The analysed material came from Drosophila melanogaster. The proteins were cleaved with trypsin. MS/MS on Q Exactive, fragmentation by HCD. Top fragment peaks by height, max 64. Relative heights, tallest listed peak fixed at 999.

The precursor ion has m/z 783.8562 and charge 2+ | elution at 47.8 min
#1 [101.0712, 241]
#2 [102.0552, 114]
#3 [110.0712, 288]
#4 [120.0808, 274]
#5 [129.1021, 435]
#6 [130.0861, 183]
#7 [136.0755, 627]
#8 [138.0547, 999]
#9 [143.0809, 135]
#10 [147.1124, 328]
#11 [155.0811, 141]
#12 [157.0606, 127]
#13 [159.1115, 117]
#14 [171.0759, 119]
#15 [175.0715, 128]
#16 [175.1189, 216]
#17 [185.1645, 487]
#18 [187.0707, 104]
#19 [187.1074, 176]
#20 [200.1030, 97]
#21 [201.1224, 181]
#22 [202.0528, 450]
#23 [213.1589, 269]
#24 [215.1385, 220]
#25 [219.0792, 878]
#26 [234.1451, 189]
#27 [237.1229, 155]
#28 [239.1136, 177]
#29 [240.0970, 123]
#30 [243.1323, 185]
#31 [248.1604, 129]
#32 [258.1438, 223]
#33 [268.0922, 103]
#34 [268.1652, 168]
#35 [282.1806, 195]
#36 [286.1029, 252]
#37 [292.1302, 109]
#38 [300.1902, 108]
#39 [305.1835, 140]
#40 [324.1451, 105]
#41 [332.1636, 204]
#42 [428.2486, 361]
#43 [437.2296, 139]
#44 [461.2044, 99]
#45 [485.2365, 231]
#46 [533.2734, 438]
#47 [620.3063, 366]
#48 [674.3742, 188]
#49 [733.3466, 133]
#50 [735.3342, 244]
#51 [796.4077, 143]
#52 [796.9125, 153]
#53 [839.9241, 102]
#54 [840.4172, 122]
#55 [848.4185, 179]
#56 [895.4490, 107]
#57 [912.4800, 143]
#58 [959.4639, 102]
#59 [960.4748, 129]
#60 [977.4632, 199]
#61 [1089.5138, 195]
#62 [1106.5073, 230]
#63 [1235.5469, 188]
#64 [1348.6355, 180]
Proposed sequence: AM(+15.99)LEEEIDSPMASK
Assignment confidence: near certain, 99%
PTMs: oxidation on M2 | Formula: C64H107N15O26S2 | Calculated mass: 1565.6953 Da | Precursor mass error: +1.6 ppm | Cleavages seen: 11 of 13 | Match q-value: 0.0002 | Neutral mass: 1565.698 Da
Assignments:
#1 [101.0712, 241] <?>
#2 [102.0552, 114] <Imm-E>
#3 [110.0712, 288] <?>
#4 [120.0808, 274] <?>
#5 [129.1021, 435] <y1-H2O>
#6 [130.0861, 183] <y1-NH3>
#7 [136.0755, 627] <?>
#8 [138.0547, 999] <?>
#9 [143.0809, 135] <?>
#10 [147.1124, 328] <y1>
#11 [155.0811, 141] <b2-CH4SO>
#12 [157.0606, 127] <?>
#13 [159.1115, 117] <?>
#14 [171.0759, 119] <?>
#15 [175.0715, 128] <?>
#16 [175.1189, 216] <?>
#17 [185.1645, 487] <?>
#18 [187.0707, 104] <?>
#19 [187.1074, 176] <?>
#20 [200.1030, 97] <?>
#21 [201.1224, 181] <?>
#22 [202.0528, 450] <?>
#23 [213.1589, 269] <?>
#24 [215.1385, 220] <?>
#25 [219.0792, 878] <b2>
#26 [234.1451, 189] <y2>
#27 [237.1229, 155] <?>
#28 [239.1136, 177] <?>
#29 [240.0970, 123] <?>
#30 [243.1323, 185] <?>
#31 [248.1604, 129] <?>
#32 [258.1438, 223] <?>
#33 [268.0922, 103] <?>
#34 [268.1652, 168] <b3-CH4SO>
#35 [282.1806, 195] <?>
#36 [286.1029, 252] <?>
#37 [292.1302, 109] <?>
#38 [300.1902, 108] <?>
#39 [305.1835, 140] <y3>
#40 [324.1451, 105] <?>
#41 [332.1636, 204] <b3>
#42 [428.2486, 361] <?>
#43 [437.2296, 139] <?>
#44 [461.2044, 99] <b4>
#45 [485.2365, 231] <?>
#46 [533.2734, 438] <y5>
#47 [620.3063, 366] <y6>
#48 [674.3742, 188] <?>
#49 [733.3466, 133] <?>
#50 [735.3342, 244] <y7>
#51 [796.4077, 143] <?>
#52 [796.9125, 153] <?>
#53 [839.9241, 102] <?>
#54 [840.4172, 122] <?>
#55 [848.4185, 179] <y8>
#56 [895.4490, 107] <?>
#57 [912.4800, 143] <?>
#58 [959.4639, 102] <y9-H2O>
#59 [960.4748, 129] <?>
#60 [977.4632, 199] <y9>
#61 [1089.5138, 195] <?>
#62 [1106.5073, 230] <y10>
#63 [1235.5469, 188] <y11>
#64 [1348.6355, 180] <y12>